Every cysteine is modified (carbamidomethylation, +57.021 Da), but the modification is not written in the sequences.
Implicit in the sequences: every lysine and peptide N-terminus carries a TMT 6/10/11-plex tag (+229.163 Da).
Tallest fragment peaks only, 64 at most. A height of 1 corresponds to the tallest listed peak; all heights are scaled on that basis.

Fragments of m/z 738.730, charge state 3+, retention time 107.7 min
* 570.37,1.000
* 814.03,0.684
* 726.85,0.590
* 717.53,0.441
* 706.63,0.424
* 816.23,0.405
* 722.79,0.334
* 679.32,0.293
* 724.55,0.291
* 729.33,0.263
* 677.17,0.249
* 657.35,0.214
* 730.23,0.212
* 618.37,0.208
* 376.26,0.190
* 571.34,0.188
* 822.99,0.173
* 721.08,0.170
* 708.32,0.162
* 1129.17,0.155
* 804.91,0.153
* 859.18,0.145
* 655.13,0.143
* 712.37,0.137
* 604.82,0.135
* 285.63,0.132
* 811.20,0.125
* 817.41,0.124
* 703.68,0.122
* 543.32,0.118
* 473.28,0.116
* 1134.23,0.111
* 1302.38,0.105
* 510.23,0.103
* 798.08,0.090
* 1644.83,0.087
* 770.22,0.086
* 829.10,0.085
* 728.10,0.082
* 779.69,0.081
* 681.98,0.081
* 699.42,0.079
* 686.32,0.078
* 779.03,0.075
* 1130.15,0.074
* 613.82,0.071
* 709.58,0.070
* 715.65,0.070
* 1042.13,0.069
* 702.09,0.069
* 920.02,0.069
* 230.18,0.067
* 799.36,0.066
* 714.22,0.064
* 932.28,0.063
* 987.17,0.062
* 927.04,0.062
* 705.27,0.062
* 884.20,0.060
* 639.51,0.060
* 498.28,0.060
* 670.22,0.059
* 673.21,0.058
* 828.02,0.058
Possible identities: {"SPSDLSPESPMLSSPPK": 0.98}
Modified residues: only the fixed ones; Monoisotopic mass: 2213.1655 Da; Share of listed intensity explained: 47%; Bond coverage: 9 of 16; Protein's organism: Homo sapiens
Matched peaks:
376.26 → y1+
473.28 → y2+
570.37 → y3+
285.63 → y3++
657.35 → y4+
543.32 → y8++
729.33 → b5+
816.23 → b6+
613.82 → b10++
679.32 → b11++
779.69 → b13++
1644.83 → b14+
822.99 → b14++
920.02 → b16++
604.82 → b10-H2O++
670.22 → b11-H2O++
726.85 → b12-H2O++
814.03 → b14-H2O++
571.34 → y3+ M+1
817.41 → b6+ M+1

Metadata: The sample was taken from Homo sapiens. Sample details: run type: fraction series; material: hiPSC-derived pancreatic endocrine cells and adult pancreatic islets (mixed in TMT pool); extract: basic pH reversed-phase peptide fraction. Digestion of the proteins employed trypsin. Fragmentation by CID; spectra measured on Orbitrap Fusion. Expect fragment mass errors of up to 0.5 m/z.